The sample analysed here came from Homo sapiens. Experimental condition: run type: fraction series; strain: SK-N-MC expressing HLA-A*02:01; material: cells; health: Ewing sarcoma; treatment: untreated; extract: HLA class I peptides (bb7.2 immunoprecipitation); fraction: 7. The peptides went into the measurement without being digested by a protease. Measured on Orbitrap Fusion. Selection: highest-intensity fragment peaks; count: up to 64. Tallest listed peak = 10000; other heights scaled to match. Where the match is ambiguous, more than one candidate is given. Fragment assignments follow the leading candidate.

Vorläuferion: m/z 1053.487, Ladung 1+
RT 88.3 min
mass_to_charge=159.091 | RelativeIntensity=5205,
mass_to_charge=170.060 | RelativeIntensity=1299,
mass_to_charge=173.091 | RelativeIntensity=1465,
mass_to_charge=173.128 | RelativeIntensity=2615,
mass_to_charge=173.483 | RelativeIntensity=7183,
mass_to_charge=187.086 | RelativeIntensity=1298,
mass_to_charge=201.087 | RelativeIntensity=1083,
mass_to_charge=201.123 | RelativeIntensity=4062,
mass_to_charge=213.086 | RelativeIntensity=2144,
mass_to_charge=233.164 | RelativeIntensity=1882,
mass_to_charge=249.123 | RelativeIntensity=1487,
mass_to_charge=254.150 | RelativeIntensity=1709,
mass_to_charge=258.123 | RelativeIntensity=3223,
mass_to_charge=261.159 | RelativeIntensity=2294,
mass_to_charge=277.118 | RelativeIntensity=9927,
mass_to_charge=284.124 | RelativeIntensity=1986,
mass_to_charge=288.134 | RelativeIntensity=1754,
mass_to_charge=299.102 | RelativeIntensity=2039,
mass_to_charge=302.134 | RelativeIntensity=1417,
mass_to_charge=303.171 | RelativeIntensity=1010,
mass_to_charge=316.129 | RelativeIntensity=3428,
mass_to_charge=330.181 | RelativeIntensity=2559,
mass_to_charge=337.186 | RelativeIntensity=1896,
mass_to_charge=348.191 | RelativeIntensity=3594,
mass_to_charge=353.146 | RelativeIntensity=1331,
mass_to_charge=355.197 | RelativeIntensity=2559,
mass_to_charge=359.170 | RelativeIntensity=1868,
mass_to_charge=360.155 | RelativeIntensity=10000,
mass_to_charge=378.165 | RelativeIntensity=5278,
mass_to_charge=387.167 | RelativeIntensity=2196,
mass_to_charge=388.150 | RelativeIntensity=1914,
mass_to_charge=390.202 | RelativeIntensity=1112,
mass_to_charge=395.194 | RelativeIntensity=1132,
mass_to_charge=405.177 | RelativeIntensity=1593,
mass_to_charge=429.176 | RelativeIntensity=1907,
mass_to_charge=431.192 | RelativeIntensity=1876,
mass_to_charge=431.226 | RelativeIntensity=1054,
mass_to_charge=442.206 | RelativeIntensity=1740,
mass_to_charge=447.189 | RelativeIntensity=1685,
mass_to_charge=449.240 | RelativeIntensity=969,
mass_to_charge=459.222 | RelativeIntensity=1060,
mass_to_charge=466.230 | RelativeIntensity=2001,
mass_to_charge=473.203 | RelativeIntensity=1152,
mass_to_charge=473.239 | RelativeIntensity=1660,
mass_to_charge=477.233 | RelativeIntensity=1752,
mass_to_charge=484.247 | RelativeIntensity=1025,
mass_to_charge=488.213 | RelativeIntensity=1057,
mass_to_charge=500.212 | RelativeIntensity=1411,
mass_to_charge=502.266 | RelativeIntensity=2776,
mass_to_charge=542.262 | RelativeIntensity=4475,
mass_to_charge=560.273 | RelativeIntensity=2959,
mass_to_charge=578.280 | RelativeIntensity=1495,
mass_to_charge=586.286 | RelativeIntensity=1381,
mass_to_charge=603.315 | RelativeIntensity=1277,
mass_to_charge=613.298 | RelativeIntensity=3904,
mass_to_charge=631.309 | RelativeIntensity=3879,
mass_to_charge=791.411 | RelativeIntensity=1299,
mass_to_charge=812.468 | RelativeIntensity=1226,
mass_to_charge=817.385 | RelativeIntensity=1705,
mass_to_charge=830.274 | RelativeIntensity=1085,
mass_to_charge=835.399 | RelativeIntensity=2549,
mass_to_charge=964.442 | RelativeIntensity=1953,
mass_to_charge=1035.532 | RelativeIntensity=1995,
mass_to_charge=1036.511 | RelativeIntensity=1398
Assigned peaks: 159.09 [immonium W] | 173.13 [a2] | 201.09 [y2-H2O] | 201.12 [b2] | 284.12 [ETA-H2O internal] | 302.13 [ETA internal] | 348.19 [b3] | 359.17 [TAW internal] | 360.16 [FET-H2O internal] | 378.17 [FET internal] | 387.17 [y3-H2O] | 390.20 [LFE internal] | 405.18 [y3] | 449.24 [a4] | 459.22 [b4-H2O] | 477.23 [b4] | 488.21 [ETAW internal] | 560.27 [b5-H2O] | 578.28 [b5] | 631.31 [b6-H2O] | 817.39 [b7-H2O] | 835.40 [b7] | 964.44 [b8]
Best hit: SLFETAWEA 99%
Mods: none
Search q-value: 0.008
Neutral mass: 1052.480 Da
Residues whose order the peaks leave open: S1-L2